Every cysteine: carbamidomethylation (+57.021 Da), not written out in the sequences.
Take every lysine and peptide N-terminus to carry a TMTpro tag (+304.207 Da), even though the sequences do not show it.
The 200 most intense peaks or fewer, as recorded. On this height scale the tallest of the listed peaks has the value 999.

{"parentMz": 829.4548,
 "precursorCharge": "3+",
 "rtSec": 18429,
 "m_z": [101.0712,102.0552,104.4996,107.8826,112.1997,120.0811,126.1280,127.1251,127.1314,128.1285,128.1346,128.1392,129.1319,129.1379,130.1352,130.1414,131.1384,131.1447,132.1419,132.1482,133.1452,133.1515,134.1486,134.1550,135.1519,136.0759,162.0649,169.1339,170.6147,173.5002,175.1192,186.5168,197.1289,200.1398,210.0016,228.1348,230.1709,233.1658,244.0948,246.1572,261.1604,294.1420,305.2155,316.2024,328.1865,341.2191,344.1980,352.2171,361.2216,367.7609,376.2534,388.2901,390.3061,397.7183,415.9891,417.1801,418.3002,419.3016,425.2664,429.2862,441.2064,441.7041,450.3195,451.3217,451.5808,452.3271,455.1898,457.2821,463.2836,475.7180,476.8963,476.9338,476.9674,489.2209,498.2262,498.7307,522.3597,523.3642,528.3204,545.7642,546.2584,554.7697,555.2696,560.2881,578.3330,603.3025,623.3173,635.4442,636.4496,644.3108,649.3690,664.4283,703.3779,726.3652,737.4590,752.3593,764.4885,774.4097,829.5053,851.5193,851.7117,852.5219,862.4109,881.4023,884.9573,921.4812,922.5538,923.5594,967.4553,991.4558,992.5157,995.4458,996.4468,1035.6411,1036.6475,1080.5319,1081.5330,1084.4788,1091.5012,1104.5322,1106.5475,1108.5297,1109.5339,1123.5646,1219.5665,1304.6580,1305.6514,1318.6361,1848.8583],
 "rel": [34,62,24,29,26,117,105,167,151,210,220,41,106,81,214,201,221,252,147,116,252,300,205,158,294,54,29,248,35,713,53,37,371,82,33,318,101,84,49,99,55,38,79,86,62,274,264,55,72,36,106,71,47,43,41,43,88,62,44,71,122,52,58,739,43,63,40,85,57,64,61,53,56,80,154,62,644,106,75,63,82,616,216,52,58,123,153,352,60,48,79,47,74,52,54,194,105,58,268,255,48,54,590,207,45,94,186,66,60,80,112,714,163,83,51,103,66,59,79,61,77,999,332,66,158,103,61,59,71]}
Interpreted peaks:
b7: 1108.5297
y1: 451.3217
b6: 995.4458
y2: 522.3597
y3: 635.4442
b7 13C: 1109.5339
reporter: 133.1515
reporter: 135.1519
int PVF: 344.1980
y5: 851.5193
reporter: 131.1447
reporter: 133.1452
reporter: 131.1384
reporter: 128.1346
reporter: 130.1352
reporter: 128.1285
b5: 881.4023
reporter: 134.1486
reporter: 130.1414
b4: 752.3593
y6: 922.5538
reporter: 127.1251
b6 13C: 996.4468
reporter: 134.1550
b3: 623.3173
reporter: 127.1314
reporter: 132.1419
F immonium: 120.0811
reporter: 132.1482
reporter: 129.1319
b1: 376.2534
y2 13C: 523.3642
reporter: 126.1280
y4: 764.4885
b9: 1304.6580
a7: 1080.5319
int LPVF: 457.2821
y7: 1035.6411
reporter: 129.1379
b7-NH3: 1091.5012
intact tag: 305.2155
int PVFIA: 528.3204
y6 13C: 923.5594
a7 13C: 1081.5330
y1 13C: 452.3271
E immonium: 102.0552
b9 13C: 1305.6514
a6: 967.4553
y3 13C: 636.4496
b2: 463.2836
y5 13C: 852.5219
y11-H2O++: 737.4590
y7 13C: 1036.6475
reporter: 128.1392
Peptide candidates:
1. ASCEENLPVFIASELAK: 0.99
Modifications: only the fixed ones | Formula: C98[13C]14H182N22[15N]4O34S | Calculated mass: 2485.3384 Da | Error: +1.7 ppm | Share of listed intensity explained: 57% | Bonds covered: 15 of 16 | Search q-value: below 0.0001 | Protein match: Microtubule-actin cross-linking factor 1, isoforms 6/7 (Macf1, Q69ZZ9) | Location: 603-619 | Taxon: Mus musculus
Probably mixed in: ICALDDNVCMAFAGLTADAR, charge 3, m/z 830.07; its peaks: y1 175.1192, y2 246.1572, b2 578.3330, b3 649.3690, y7 703.3779, y8 774.4097, y9 921.4812, y10 992.5157, b7 1106.5475, y11 1123.5646

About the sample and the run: The biological source of the sample is Mus musculus. Proteins were subjected to digestion with trypsin. The peptide ions were fragmented by HCD; the mass spectrometer was Orbitrap Fusion.